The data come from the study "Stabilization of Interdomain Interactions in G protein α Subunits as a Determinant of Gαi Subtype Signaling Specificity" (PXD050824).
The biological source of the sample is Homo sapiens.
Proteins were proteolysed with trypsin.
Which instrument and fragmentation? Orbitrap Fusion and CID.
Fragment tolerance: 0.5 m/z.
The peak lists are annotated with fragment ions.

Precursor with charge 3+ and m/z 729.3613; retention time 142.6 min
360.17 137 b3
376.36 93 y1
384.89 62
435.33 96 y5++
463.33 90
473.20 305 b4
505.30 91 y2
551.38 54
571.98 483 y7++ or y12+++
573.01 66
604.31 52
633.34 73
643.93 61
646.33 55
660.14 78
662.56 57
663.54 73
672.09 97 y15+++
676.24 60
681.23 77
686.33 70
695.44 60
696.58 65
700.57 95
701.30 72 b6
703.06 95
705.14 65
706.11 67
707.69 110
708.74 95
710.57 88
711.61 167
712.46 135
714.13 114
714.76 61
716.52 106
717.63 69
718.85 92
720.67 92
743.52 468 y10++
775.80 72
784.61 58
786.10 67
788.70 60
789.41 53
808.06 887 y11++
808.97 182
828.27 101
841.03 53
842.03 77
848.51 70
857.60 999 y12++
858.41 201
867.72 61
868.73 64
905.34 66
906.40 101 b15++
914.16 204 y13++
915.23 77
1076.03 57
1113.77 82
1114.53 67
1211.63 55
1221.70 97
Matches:
1) [Acetyl]-MDALVEDDIC[Carbamidomethyl]ILNHEK[TMT6plex] (99%)
Monoisotopic mass: 2185.0598 Da | Precursor mass error: +1.0 ppm | Backbone bonds with an ion: 8 of 15 | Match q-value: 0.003 | Source protein: 5-azacytidine-induced protein 2 (AZI2, Q9H6S1) | Protein positions: 1-16 | Species: Homo sapiens | Precursor neutral mass: 2185.062 Da | Stretches of unproven order: D2-A3, D7-I11, L12-H14